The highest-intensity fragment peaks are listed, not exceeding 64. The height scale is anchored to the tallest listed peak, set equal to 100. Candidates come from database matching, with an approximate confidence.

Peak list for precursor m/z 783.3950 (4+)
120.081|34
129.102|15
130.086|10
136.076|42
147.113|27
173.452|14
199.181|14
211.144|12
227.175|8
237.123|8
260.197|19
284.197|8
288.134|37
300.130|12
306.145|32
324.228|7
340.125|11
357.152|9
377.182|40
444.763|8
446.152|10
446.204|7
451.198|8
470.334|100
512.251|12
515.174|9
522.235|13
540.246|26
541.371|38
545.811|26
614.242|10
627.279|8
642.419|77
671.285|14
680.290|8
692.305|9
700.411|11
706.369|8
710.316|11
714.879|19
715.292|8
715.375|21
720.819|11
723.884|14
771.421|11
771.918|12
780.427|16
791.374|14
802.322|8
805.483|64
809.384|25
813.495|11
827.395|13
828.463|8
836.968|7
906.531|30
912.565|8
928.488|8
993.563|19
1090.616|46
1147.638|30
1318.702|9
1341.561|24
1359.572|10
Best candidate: ASFAYSTVSDDQSVLLGAGNGPSTYTAPLIK (almost certain)
Modifications: none; Formula: C139H216N34O48; Monoisotopic mass: 3129.5506 Da; Error: +0.1 ppm; Matched intensity: 84%; Bonds covered: 20 of 30; Species: Sulfurospirillum multivorans; Order taken from the database: A1-F3, T7-V8, S9-S13, G17-A18, G19-N20, P28-L29
Ions assigned: 147.11 (y1) | 260.20 (y2) | 470.33 (y4) | 541.37 (y5) | 642.42 (y6) | 805.48 (y7) | 906.53 (y8) | 993.56 (y9) | 1090.62 (y10) | 545.81 (y10 2+) | 1147.64 (y11) | 1318.70 (y13) | 723.88 (y15 2+) | 780.43 (y16 2+) | 836.97 (y17 2+) | 306.15 (b3) | 377.18 (b4) | 540.25 (b5) | 627.28 (b6) | 827.40 (b8) | 1359.57 (b13) | 129.10 (y1-H2O) | 130.09 (y1-NH3) | 444.76 (y8-H2O 2+) | 714.88 (y15-H2O 2+) | 715.38 (y15-NH3 2+) | 771.42 (y16-H2O 2+) | 771.92 (y16-NH3 2+) | 828.46 (y17-NH3 2+) | 288.13 (b3-H2O) | 522.24 (b5-H2O) | 710.32 (b7-H2O) | 809.38 (b8-H2O) | 1341.56 (b13-H2O) | 512.25 (a5) | 199.18 (internal-LL-CO) | 211.14 (internal-PL) | 227.18 (internal-LL) | 284.20 (internal-LLG) | 300.13 (internal-GAGN) | 324.23 (internal-PLI) | 446.15 (internal-SDDQ) | 120.08 (imm(F)) | 136.08 (imm(Y))

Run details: Species listed for the study: Sulfurospirillum multivorans and Sulfurospirillum cavolei NBRC 109482. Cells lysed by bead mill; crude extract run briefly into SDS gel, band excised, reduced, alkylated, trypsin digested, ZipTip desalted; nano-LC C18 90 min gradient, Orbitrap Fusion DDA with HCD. Sample conditions: material: cells; extract: crude extract, short SDS gel cleanup. Proteins were cut into peptides with trypsin. Recorded with HCD fragmentation (instrument: Orbitrap Fusion).